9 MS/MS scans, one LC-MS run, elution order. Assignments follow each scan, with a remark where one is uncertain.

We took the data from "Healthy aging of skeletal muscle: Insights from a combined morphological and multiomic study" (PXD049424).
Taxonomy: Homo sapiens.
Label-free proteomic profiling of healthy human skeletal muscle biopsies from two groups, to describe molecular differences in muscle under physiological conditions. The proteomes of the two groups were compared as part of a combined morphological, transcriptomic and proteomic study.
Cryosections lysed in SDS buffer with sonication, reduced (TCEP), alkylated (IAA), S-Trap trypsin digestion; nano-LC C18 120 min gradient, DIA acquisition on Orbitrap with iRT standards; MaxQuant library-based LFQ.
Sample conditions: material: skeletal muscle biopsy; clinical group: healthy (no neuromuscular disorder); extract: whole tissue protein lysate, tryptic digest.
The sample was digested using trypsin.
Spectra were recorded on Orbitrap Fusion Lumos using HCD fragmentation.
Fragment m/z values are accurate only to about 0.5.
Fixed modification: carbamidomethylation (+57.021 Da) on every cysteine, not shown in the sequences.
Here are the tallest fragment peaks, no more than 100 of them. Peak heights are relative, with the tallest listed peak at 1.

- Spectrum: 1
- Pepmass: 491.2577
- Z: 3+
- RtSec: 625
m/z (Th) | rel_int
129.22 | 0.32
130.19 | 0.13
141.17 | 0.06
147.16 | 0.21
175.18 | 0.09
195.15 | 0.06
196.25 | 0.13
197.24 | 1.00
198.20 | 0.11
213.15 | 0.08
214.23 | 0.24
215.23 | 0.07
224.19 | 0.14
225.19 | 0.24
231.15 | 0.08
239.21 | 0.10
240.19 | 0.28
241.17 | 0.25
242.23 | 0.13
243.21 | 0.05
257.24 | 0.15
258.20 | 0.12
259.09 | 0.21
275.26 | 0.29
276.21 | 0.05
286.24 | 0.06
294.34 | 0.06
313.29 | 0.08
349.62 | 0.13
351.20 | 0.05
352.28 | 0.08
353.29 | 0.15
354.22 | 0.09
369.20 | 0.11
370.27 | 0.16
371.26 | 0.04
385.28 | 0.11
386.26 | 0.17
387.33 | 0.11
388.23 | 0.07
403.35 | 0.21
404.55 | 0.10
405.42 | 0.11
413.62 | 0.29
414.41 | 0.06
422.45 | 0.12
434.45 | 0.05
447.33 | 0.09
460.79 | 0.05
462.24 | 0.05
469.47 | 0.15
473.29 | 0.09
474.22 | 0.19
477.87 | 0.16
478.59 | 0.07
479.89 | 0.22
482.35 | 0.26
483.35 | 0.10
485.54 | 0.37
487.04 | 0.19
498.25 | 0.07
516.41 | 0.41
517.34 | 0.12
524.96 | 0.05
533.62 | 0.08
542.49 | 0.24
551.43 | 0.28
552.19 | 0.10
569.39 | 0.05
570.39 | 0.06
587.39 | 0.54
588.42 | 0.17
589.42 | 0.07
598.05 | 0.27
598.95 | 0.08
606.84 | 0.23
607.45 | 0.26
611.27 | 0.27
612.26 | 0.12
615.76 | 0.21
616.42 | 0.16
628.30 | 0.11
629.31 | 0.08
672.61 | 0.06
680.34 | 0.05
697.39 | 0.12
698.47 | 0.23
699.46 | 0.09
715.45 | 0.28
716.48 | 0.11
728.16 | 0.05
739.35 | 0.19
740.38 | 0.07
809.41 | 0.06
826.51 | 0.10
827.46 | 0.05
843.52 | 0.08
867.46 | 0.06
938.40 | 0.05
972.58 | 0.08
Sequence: DTDIASLQE(-18.01)ELKK
Confidence in the match: 35%
Next best: DTD(-18.01)IASLQEELKK (prob. 15%); D(-18.01)TDIASLQEELKK (prob. 15%); DTDIAS(-18.01)LQEELKK (prob. 15%)
The doubt is over which residue is modified.
Explained peaks (best match): 147.16 y1, 275.26 y2, 516.41 b5, 129.22 y1-H2O, 257.24 y2-H2O, 498.25 b5-H2O, 628.30 y5 or y11^2+, 485.54 precursor-H2O^3+

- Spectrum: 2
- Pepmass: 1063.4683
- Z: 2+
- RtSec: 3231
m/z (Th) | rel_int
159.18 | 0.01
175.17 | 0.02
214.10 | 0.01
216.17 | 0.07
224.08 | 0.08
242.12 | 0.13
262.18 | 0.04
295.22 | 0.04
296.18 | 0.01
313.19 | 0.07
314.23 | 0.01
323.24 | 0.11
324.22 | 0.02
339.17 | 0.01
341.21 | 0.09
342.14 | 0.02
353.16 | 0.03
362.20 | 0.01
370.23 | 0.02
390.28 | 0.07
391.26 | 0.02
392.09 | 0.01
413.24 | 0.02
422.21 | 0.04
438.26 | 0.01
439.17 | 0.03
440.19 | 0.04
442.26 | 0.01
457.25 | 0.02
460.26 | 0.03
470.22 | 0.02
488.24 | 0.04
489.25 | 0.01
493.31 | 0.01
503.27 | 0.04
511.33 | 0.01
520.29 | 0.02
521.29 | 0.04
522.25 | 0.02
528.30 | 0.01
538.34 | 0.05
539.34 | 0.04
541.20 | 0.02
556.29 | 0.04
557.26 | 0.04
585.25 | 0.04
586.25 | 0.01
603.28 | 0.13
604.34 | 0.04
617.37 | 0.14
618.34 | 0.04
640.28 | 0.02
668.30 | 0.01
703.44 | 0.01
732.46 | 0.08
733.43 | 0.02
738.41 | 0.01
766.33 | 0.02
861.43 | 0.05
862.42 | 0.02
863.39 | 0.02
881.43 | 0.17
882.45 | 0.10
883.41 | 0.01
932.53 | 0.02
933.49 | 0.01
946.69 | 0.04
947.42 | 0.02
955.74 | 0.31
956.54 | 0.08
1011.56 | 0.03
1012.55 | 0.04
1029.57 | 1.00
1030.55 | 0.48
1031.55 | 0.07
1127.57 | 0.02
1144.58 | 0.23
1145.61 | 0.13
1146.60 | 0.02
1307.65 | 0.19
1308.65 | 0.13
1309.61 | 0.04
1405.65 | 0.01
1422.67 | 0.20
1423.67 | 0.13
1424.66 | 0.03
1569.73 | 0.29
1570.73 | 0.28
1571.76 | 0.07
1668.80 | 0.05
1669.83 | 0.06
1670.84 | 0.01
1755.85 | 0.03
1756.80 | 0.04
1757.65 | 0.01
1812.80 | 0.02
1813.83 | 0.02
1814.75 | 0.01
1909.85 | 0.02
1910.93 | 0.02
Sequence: TNPGSVFDYDPAEDNIQSR with an M+1 precursor
Confidence in the match: 45%
Next best: TNPGSVFDYDPAEDN(+0.98)IQSR (prob. 20%)
Deamidation and a 13C precursor both add about 1 Da.
Explained peaks (best match): 175.17 y1, 262.18 y2, 390.28 y3, 503.27 y4, 617.37 y5, 732.46 y6, 861.43 y7, 932.53 y8, 1029.57 y9, 1144.58 y10, 1307.65 y11, 1422.67 y12, 1569.73 y13, 1668.80 y14, 1755.85 y15, 1812.80 y16, 955.74 y17^2+, 216.17 b2, 313.19 b3, 370.23 b4, 556.29 b6, 703.44 b7, 1011.56 y9-H2O, 295.22 b3-H2O, 353.16 b4-NH3, 439.17 b5-H2O, 440.19 b5-NH3, 538.34 b6-H2O, 391.26 y3 iso1, 618.34 y5 iso1, 733.43 y6 iso1, 862.42 y7 iso1, 933.49 y8 iso1, 1030.55 y9 iso1, 1145.61 y10 iso1, 1308.65 y11 iso1, 1423.67 y12 iso1, 1570.73 y13 iso1, 1669.83 y14 iso1, 1756.80 y15 iso1, 1813.83 y16 iso1

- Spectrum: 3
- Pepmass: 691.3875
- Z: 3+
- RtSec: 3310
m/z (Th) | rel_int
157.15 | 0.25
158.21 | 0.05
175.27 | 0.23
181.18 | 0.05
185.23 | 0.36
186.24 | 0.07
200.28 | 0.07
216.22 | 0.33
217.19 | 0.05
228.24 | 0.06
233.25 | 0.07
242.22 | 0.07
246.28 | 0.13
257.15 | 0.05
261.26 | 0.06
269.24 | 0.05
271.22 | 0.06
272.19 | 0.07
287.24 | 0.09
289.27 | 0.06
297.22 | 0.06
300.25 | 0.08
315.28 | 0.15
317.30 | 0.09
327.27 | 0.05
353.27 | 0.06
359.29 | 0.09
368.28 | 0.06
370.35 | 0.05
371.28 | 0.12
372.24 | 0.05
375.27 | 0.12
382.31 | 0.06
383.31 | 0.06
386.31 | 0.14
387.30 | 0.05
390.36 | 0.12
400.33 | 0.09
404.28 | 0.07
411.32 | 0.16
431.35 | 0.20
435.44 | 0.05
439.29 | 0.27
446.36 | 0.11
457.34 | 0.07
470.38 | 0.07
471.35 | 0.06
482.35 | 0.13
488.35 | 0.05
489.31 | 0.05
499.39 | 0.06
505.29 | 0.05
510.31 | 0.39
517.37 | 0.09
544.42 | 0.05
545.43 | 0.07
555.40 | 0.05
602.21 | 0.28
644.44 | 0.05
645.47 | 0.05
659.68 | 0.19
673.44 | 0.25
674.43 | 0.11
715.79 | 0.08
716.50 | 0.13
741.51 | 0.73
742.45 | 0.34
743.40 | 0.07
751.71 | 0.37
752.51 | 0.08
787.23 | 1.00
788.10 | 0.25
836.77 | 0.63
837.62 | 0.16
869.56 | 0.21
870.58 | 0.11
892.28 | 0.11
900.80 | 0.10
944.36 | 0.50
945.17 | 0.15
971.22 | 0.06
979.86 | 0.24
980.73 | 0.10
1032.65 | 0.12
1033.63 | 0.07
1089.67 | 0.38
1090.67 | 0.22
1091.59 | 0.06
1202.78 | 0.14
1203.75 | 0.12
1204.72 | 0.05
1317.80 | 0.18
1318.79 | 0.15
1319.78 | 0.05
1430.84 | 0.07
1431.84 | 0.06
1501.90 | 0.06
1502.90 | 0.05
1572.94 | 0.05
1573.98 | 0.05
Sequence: IASQVAALDLGYKPGVEAIR with an M+1 precursor
Confidence in the match: 25%
Next best: IASQ(+0.98)VAALDLGYKPGVEAIR (prob. 25%)
Explained peaks (best match): 175.27 y1, 359.29 y3, 488.35 y4, 644.44 y6, 741.51 y7, 371.28 y7^2+, 1032.65 y9, 1089.67 y10, 545.43 y10^2+, 1317.80 y12, 659.68 y12^2+, 1430.84 y13, 715.79 y13^2+, 1501.90 y14, 751.71 y14^2+, 1572.94 y15, 787.23 y15^2+, 836.77 y16^2+, 900.80 y17^2+, 944.36 y18^2+, 979.86 y19^2+, 185.23 b2, 272.19 b3, 400.33 b4, 499.39 b5, 271.22 y2-NH3, 470.38 y4-H2O, 382.31 b4-H2O, 482.35 b5-NH3, 157.15 y1-H2O or a2, 602.21 y11^2+ or b12^2+, 869.56 y8 or b9, 1202.78 y11 or b12, 742.45 y7 iso1, 1033.63 y9 iso1, 1090.67 y10 iso1, 1318.79 y12 iso1, 1431.84 y13 iso1, 1502.90 y14 iso1, 1573.98 y15 iso1

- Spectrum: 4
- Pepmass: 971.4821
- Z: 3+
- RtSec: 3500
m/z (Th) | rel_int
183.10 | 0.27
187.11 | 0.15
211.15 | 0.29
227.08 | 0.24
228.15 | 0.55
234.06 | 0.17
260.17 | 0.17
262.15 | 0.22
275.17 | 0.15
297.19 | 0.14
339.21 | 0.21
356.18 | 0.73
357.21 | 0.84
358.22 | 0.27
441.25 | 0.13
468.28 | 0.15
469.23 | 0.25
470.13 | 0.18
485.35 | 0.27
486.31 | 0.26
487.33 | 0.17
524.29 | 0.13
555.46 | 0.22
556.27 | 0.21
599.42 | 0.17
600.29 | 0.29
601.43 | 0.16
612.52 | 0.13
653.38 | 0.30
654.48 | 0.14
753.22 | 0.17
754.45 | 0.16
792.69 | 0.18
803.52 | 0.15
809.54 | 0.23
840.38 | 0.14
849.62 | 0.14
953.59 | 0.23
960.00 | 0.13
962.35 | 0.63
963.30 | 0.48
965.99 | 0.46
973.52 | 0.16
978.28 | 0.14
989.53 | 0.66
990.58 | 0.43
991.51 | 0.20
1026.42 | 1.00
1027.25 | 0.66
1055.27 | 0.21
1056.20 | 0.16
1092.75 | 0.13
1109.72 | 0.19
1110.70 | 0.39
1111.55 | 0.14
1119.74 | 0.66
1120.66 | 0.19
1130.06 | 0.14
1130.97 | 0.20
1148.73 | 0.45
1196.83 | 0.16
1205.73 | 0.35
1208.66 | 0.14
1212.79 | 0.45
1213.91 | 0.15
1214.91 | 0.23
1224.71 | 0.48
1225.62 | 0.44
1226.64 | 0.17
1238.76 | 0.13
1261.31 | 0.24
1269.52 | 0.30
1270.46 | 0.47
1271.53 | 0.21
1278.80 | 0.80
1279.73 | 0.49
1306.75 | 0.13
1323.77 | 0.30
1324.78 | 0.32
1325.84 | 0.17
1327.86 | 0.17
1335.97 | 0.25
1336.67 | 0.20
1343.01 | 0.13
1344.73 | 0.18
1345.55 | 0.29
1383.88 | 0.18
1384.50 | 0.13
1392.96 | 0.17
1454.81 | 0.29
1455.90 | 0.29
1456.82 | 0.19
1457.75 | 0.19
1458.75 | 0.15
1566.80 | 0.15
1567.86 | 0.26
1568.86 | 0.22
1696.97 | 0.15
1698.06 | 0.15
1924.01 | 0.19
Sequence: KLNFNGEGEPEELMVDN(+0.98)WRPAQPLK
Confidence in the match: 30%
Next best: KLNFN(+0.98)GEGEPEELMVDNWRPAQPLK (prob. 25%); KLNFNGEGEPEELMVDNWRPAQ(+0.98)PLK (prob. 5%)
The doubt is over which residue is modified.
Explained peaks (best match): 260.17 y2, 357.21 y3, 485.35 y4, 653.38 y6, 809.54 y7, 1110.70 y9, 1225.62 y10, 1324.78 y11, 849.62 y14^2+, 1924.01 y16, 962.35 y16^2+, 1119.74 y19^2+, 1148.73 y20^2+, 1205.73 y21^2+, 1392.96 y24^2+, 356.18 b3, 803.52 b7, 989.53 b9, 1344.73 b12, 1130.97 b19^2+, 1214.91 b21^2+, 1278.80 b22^2+, 468.28 y4-NH3, 953.59 y16-H2O^2+, 600.29 b5-NH3, 339.21 b3-NH3 or y3-H2O, 599.42 b5-H2O or b11-H2O^2+, 1383.88 b24^2+ or y24-H2O^2+, 358.22 y3 iso1, 654.48 y6 iso1, 990.58 b9 iso1, 1111.55 y9 iso1, 1226.64 y10 iso1, 1325.84 y11 iso1

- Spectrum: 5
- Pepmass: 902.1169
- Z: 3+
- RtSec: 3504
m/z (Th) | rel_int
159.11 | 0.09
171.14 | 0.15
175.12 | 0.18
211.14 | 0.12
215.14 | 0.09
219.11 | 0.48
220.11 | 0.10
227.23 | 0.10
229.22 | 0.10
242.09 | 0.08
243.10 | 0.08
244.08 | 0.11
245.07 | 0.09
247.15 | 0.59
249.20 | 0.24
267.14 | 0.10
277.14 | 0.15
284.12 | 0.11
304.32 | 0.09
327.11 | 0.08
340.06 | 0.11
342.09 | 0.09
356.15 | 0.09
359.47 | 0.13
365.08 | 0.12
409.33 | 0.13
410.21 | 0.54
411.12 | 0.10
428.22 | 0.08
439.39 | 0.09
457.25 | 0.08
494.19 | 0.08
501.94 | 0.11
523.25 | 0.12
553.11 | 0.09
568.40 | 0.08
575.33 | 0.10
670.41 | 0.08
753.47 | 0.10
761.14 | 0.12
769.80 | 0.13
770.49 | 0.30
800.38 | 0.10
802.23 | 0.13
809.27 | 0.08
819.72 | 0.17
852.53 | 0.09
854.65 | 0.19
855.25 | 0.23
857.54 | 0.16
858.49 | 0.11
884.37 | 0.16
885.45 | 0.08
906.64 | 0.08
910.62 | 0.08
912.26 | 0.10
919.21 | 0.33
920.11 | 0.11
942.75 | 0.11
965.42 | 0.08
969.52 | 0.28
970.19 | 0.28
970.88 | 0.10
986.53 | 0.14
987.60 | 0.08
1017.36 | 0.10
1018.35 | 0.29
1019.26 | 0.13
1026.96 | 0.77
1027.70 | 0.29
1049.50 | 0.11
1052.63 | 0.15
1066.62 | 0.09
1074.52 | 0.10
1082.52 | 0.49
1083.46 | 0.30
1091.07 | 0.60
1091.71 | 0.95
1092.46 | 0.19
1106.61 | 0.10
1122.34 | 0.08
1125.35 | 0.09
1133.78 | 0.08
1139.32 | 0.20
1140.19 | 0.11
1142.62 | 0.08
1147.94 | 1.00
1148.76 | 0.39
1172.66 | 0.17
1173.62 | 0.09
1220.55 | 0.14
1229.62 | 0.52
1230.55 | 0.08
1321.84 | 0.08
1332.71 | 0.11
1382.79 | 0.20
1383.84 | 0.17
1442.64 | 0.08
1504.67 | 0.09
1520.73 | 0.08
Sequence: DMYLEN(+0.98)TQAVRPLGEEGPQTLSVR
Confidence in the match: 30%
Next best: DMYLENTQAVRPLGEEGPQTLSVR with an M+1 precursor (prob. 25%); DMYLENTQ(+0.98)AVRPLGEEGPQTLSVR (prob. 25%)
Explained peaks (best match): 175.12 y1, 575.33 y5, 800.38 y7, 857.54 y8, 986.53 y9, 1172.66 y11, 1382.79 y13, 819.72 y15^2+, 855.25 y16^2+, 919.21 y17^2+, 1026.96 y19^2+, 1091.71 y20^2+, 1147.94 y21^2+, 1229.62 y22^2+, 247.15 b2, 410.21 b3, 523.25 b4, 457.25 y4-NH3, 1520.73 y14-H2O, 1049.50 b9-H2O, 219.11 a2, 969.52 y18^2+ or y9-NH3, 411.12 b3 iso1, 858.49 y8 iso1, 987.60 y9 iso1, 1173.62 y11 iso1, 1383.84 y13 iso1

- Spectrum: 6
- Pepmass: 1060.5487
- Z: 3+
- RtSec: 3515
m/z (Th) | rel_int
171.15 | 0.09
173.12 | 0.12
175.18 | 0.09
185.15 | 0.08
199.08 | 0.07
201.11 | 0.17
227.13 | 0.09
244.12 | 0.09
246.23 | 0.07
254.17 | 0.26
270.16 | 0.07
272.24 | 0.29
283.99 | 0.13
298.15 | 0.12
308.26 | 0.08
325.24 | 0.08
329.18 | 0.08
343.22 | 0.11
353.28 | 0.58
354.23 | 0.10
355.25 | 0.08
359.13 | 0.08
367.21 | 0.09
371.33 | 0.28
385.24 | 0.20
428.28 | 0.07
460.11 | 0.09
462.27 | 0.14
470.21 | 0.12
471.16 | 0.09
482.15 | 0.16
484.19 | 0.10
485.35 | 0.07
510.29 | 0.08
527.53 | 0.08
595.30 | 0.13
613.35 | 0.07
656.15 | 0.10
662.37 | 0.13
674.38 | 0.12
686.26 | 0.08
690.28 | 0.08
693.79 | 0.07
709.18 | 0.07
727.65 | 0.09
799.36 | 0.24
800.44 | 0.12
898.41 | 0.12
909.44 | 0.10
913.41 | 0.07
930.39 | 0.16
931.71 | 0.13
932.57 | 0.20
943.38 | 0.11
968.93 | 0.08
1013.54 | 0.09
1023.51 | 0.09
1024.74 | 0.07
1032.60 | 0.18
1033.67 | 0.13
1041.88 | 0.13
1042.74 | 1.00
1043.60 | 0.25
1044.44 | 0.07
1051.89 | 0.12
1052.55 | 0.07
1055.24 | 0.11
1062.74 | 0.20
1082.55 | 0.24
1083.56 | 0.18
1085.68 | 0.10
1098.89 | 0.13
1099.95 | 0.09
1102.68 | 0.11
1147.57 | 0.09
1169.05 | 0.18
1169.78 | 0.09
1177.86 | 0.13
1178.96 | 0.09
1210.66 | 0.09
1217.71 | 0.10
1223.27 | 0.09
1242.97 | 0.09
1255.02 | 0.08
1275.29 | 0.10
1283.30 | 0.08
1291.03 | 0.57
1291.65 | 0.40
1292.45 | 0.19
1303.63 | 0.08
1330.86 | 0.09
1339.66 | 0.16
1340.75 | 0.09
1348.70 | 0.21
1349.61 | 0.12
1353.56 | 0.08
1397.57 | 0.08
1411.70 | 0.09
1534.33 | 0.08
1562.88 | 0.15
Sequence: AVTVIDPEGTIPTNFN(+0.98)VAEKPADHSLSEVK
Confidence in the match: 40%
Next best: AVTVIDPEGTIPTN(+0.98)FNVAEKPADHSLSEVK (prob. 35%); AVTVIDPEGTIPTNFNVAEKPADHSLSEVK with an M+1 precursor (prob. 10%)
Explained peaks (best match): 246.23 y2, 462.27 y4, 662.37 y6, 799.36 y7, 1082.55 y10, 1210.66 y11, 1339.66 y12, 943.38 y17^2+, 1042.74 y19^2+, 1242.97 y23^2+, 1291.03 y24^2+, 1348.70 y25^2+, 171.15 b2, 272.24 b3, 371.33 b4, 484.19 b5, 1303.63 b25^2+, 254.17 b3-H2O, 353.28 b4-H2O, 244.12 a3, 354.23 b4-H2O iso1, 800.44 y7 iso1, 1083.56 y10 iso1, 1340.75 y12 iso1

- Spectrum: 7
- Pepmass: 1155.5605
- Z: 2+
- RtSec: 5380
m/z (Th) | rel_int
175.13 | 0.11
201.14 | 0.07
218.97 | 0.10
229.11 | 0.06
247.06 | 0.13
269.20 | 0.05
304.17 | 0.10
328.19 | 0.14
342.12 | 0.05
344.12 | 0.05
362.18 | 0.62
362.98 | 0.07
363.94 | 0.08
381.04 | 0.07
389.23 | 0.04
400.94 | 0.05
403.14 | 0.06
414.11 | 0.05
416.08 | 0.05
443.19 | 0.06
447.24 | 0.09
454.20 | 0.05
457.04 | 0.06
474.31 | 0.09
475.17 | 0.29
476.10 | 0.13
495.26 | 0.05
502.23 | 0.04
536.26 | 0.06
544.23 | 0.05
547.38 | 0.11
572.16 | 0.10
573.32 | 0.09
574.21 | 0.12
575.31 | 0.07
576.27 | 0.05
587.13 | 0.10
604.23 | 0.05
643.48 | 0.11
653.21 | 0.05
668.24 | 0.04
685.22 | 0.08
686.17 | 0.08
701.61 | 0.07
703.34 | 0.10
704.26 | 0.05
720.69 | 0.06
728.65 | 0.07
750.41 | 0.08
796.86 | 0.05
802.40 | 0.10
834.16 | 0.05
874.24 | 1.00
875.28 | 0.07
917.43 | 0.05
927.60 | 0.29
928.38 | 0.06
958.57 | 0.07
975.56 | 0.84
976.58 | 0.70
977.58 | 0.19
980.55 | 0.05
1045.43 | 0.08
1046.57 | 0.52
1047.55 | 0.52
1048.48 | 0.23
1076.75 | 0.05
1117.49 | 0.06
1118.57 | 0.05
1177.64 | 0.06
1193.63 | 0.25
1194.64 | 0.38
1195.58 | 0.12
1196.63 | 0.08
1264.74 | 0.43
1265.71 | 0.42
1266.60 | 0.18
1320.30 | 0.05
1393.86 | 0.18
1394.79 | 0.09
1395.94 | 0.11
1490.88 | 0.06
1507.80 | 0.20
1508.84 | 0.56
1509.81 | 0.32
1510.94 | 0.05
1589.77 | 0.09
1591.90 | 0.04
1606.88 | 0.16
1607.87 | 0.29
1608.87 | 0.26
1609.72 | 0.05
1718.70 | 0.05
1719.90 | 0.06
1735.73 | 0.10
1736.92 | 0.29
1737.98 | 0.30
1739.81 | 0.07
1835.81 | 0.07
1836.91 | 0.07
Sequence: DMDLVEVN(+0.98)EAFAPQYLAVER
Confidence in the match: 65%
Next best: DMDLVEVNEAFAPQYLAVER with an M+1 precursor (prob. 15%)
Deamidation and a 13C precursor both add about 1 Da.
Explained peaks (best match): 175.13 y1, 304.17 y2, 474.31 y4, 750.41 y6, 975.56 y8, 1193.63 y10, 1264.74 y11, 1393.86 y12, 1508.84 y13, 1607.87 y14, 1736.92 y15, 247.06 b2, 362.18 b3, 475.17 b4, 574.21 b5, 703.34 b6, 802.40 b7, 917.43 b8, 1117.49 b10, 1836.91 b16, 958.57 y8-NH3, 1490.88 y13-H2O, 1589.77 y14-H2O, 1719.90 y15-NH3, 229.11 b2-H2O, 344.12 b3-H2O, 685.22 b6-H2O, 447.24 a4, 1046.57 y9 or b9, 362.98 b3 iso1, 704.26 b6 iso1, 1118.57 b10 iso1, 1265.71 y11 iso1, 1394.79 y12 iso1, 1509.81 y13 iso1, 1608.87 y14 iso1, 1737.98 y15 iso1

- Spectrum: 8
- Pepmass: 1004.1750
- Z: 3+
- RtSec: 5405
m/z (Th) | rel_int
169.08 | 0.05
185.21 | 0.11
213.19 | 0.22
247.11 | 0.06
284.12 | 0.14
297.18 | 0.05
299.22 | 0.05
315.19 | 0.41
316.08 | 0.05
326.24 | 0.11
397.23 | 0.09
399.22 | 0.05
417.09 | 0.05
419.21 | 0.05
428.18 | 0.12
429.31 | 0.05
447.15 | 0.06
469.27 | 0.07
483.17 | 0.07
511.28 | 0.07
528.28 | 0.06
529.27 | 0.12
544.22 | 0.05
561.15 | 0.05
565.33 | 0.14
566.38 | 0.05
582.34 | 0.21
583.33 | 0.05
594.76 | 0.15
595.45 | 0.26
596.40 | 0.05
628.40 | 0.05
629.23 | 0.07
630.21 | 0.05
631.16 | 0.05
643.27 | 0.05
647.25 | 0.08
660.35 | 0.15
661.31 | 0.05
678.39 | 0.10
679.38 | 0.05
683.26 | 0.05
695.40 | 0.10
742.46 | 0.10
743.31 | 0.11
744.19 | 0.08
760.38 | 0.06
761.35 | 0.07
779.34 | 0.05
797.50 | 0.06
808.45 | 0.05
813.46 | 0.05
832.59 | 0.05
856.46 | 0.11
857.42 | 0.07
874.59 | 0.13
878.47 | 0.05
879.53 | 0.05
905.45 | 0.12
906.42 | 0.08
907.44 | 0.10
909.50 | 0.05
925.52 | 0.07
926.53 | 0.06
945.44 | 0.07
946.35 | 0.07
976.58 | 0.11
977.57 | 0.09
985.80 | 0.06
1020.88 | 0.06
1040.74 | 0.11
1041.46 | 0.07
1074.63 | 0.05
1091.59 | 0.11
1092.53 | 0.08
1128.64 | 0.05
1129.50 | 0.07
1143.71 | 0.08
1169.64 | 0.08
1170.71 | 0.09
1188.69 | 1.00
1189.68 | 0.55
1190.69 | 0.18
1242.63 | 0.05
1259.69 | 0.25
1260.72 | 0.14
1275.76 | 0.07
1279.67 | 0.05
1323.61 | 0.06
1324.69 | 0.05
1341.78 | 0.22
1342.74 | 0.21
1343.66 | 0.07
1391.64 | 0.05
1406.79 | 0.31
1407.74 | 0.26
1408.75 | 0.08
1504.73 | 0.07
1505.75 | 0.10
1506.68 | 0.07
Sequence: LVIANALTEDEGDYVFAPDAYNVTLPAK with an M+1 precursor
Confidence in the match: 90%
Explained peaks: 315.19 y3, 428.18 y4, 529.27 y5, 628.40 y6, 742.46 y7, 905.45 y8, 976.58 y9, 1091.59 y10, 1188.69 y11, 594.76 y11^2+, 1259.69 y12, 1406.79 y13, 1505.75 y14, 213.19 b2, 326.24 b3, 397.23 b4, 582.34 b6, 695.40 b7, 925.52 b9, 1169.64 b11, 1341.78 b13, 1504.73 b14, 297.18 y3-H2O, 1170.71 y11-H2O, 1242.63 y12-NH3, 565.33 b6-NH3, 678.39 b7-NH3, 907.44 b9-H2O, 1323.61 b13-H2O, 185.21 a2, 429.31 y4 iso1, 566.38 b6-NH3 iso1, 583.33 b6 iso1, 679.38 b7-NH3 iso1, 906.42 y8 iso1, 1092.53 y10 iso1, 1189.68 y11 iso1, 1260.72 y12 iso1, 1407.74 y13 iso1, 1506.68 y14 iso1

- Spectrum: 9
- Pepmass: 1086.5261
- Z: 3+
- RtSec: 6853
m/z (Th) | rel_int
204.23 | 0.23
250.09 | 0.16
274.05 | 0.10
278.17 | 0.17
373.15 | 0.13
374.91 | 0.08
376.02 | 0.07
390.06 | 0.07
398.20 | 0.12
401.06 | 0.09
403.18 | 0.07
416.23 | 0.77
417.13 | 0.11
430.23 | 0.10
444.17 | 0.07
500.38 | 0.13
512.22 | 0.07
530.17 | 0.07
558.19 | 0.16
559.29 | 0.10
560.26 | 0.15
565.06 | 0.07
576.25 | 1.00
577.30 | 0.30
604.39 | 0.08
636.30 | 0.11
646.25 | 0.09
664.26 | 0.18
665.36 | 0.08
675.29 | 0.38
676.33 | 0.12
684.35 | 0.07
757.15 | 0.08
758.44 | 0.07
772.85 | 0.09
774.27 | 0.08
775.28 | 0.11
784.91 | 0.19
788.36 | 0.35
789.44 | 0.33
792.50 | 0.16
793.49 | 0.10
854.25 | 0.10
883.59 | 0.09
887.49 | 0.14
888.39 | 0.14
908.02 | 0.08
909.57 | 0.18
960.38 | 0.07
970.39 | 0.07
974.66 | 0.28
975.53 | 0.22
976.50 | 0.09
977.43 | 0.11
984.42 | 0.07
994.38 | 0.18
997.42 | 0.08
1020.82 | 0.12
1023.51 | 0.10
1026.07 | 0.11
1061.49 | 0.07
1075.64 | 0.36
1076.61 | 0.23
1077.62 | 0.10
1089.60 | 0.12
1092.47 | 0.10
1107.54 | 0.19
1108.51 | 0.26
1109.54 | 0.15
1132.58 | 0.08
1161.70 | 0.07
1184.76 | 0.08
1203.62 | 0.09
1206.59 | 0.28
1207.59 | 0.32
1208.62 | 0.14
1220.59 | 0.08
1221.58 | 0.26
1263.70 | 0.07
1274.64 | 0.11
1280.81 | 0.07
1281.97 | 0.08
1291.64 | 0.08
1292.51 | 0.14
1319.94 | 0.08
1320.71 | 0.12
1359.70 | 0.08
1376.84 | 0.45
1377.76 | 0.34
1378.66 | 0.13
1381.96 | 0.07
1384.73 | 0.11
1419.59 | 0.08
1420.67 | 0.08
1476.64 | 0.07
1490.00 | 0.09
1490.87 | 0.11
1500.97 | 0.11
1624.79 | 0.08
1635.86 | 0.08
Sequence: NYDGDVQSDILAQGFGSLGLMTSVLVCPDGK with an M+1 precursor
Confidence in the match: 85%
Explained peaks: 204.23 y2, 416.23 y4, 576.25 y5, 675.29 y6, 788.36 y7, 887.49 y8, 444.17 y8^2+, 1206.59 y11, 1376.84 y13, 1132.58 y22^2+, 278.17 b2, 664.26 b6, 994.38 b9, 1107.54 b10, 1220.59 b11, 1291.64 b12, 1419.59 b13, 1476.64 b14, 1026.07 b20^2+, 398.20 y4-H2O, 1359.70 y13-NH3, 646.25 b6-H2O, 774.27 b7-H2O, 775.28 b7-NH3, 960.38 b19-H2O^2+, 250.09 a2, 636.30 a6, 1263.70 a12, 974.66 y9 or y19-H2O^2+, 1075.64 y10 or y21^2+, 417.13 y4 iso1, 577.30 y5 iso1, 665.36 b6 iso1, 676.33 y6 iso1, 1377.76 y13 iso1